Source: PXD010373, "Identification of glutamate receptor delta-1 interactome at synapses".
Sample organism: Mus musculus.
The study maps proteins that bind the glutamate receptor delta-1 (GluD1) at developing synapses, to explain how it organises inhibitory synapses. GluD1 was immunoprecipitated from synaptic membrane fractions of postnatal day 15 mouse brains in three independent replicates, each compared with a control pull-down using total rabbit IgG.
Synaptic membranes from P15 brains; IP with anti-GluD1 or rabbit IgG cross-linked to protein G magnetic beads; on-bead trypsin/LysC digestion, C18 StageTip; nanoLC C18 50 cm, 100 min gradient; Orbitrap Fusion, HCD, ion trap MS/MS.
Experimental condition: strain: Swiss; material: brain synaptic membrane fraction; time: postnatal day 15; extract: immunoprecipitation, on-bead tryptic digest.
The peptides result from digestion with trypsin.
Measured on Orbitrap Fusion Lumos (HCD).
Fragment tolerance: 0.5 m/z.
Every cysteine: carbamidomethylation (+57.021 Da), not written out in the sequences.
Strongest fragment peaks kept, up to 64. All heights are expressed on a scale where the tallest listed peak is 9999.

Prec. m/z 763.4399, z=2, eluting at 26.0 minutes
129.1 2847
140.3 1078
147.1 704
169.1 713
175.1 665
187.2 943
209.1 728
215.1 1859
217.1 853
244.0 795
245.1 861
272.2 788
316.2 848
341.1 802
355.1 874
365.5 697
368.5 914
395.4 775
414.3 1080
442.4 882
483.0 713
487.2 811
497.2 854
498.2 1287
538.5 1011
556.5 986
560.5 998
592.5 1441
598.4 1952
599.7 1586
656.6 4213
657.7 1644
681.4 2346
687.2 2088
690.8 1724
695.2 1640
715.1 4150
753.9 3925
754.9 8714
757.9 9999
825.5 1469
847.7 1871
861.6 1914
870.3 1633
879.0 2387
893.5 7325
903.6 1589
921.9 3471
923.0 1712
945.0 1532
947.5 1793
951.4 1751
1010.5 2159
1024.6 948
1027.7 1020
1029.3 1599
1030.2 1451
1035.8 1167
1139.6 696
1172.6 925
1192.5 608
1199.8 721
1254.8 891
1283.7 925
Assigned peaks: 175.1 = y1+, 187.2 = a2+, 215.1 = b2+, 272.2 = y2+, 497.2 = y4+, 498.2 = b5-H2O+, 556.5 = y10++, 598.4 = y5+, 599.7 = y11++, 656.6 = y12++, 825.5 = y7+, 1010.5 = y9+, 1254.8 = b12+
Interpretation: VDLSTANVKTPKPR - almost certain
PTMs: none
Formula: C66H116N20O21
Mass error: +1.9 ppm
Source protein: Small ribosomal subunit protein mS31 (Mrps31, Q61733)
Taxon: Mus musculus
Precursor neutral mass: 1524.865 Da